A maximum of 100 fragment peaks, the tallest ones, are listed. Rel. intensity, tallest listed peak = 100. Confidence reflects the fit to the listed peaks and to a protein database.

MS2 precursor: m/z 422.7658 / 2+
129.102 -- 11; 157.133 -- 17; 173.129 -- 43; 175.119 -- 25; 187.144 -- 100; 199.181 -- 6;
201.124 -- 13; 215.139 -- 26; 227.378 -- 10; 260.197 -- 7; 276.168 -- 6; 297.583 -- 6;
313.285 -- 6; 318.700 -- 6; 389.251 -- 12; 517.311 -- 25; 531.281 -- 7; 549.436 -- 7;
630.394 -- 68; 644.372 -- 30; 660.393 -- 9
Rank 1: TLLQLTR
ID confidence: 99%
Could also be: -
Elemental formula: C37H69N11O11 | Theoretical neutral mass: 843.5178 Da | Mass error: -0.9 ppm | Explained intensity: 60% | Bonds covered: 5 of 6 | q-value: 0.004 | From protein: Alpha-N-acetyl-neuraminyl-2,3-beta-galactosyl-1,3-N-acetyl-galactosaminide alpha-2,6-sialyltransferase (ST6GALNAC4, Q9H4F1) | Protein's organism: Homo sapiens | Observed mass: 843.517 Da
Marked peaks: {"175.12": "y1", "187.14": "a2", "215.14": "b2", "276.17": "y2", "389.25": "y3", "517.31": "y4", "630.39": "y5"}

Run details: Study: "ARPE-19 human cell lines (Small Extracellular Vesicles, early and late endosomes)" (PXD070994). The material is from Homo sapiens. Sample details: strain: ARPE-19; material: late endosomes; genotype: wild type. The proteins were cleaved with trypsin. The instrument used was Q Exactive HF.